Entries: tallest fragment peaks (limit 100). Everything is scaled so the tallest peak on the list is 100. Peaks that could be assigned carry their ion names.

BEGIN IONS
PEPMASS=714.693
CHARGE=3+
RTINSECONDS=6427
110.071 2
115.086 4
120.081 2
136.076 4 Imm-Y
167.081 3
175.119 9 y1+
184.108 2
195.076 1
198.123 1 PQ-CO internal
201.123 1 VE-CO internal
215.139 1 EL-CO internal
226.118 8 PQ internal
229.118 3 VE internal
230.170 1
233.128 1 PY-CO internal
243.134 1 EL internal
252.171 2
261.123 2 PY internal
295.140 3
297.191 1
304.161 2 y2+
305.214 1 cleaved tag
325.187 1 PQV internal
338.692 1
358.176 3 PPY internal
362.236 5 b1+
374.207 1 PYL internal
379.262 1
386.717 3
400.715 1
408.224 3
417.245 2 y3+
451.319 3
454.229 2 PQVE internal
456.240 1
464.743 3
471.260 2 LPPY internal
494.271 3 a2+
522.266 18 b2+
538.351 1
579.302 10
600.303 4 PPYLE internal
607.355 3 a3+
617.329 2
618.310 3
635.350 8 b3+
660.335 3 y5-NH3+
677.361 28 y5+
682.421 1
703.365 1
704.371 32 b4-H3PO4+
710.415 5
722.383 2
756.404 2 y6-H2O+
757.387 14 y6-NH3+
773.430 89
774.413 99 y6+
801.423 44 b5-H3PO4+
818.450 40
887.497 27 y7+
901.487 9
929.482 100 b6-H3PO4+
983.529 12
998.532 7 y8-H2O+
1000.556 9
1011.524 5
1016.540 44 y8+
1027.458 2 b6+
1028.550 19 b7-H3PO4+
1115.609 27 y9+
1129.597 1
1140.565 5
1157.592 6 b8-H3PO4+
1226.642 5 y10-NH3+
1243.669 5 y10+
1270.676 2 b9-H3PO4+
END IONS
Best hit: [TMTpro]-GC[Carbamidomethyl]IS[Phospho]PQVELPPYLER (confidence 99%)
Monoisotopic mass: 2141.0553 Da | Bonds covered: 12 of 14 | Protein's organism: Rattus norvegicus | Observed mass: 2141.057 Da

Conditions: The specimen is from Rattus norvegicus. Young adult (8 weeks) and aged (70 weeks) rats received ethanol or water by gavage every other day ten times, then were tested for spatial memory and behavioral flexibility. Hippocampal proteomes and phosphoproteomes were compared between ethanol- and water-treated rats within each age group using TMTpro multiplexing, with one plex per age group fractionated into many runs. Conditions of this sample: material: hippocampus; time: young adult (8 weeks old at start); extract: phosphopeptide enrichment; tmt mix: ethanol gavage and water gavage rats; fraction: 3. Protease used: trypsin. The experiment used Q Exactive HF as its mass spectrometer.